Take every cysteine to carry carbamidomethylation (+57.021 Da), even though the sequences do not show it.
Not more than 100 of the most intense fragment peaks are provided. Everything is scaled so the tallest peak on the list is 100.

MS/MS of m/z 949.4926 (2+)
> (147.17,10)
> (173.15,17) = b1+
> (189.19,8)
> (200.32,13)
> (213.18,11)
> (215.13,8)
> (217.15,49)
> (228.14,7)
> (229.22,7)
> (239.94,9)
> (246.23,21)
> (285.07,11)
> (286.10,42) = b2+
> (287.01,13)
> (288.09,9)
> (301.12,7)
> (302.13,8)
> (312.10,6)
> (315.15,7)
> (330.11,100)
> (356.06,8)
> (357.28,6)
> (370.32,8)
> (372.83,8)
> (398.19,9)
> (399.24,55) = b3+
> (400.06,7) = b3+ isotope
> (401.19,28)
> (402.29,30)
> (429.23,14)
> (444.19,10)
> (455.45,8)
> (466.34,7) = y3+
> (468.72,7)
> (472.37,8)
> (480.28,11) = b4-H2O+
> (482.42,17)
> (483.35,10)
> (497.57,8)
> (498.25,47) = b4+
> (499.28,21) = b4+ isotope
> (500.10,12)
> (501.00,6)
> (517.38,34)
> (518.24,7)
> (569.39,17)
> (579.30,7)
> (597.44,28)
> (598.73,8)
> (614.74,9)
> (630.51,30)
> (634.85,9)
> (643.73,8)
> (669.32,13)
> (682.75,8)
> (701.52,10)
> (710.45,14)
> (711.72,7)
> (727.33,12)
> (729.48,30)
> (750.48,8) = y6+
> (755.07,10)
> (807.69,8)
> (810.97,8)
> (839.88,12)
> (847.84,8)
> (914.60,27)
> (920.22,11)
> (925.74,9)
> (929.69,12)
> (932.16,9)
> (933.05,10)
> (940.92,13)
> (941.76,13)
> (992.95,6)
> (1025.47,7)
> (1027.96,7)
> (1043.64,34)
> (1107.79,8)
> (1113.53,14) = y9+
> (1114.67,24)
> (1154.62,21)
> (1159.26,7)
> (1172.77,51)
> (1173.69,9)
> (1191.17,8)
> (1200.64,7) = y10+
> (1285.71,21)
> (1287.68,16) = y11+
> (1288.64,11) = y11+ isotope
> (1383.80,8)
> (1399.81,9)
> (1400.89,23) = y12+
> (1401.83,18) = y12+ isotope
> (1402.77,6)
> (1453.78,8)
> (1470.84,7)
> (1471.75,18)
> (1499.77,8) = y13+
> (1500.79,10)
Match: (+43.01)-EILVISSPEHLGNYQR
Certainty: tentative
Precursor neutral mass: 1896.971 Da

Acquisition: The sample under study is from Methylorubrum extorquens PA1. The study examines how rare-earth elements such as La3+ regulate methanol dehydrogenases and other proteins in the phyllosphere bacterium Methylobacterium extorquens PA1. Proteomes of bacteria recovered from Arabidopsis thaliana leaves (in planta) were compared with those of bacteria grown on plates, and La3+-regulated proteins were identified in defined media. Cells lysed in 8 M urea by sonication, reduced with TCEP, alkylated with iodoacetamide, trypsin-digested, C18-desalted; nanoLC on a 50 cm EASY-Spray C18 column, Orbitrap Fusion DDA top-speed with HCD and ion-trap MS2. Recorded for this sample: strain: PA1; material: bacterial cells. The proteins had been digested by trypsin. Run on Orbitrap Fusion, fragmented with HCD. Low-resolution MS/MS; allow 0.5 m/z on fragment masses.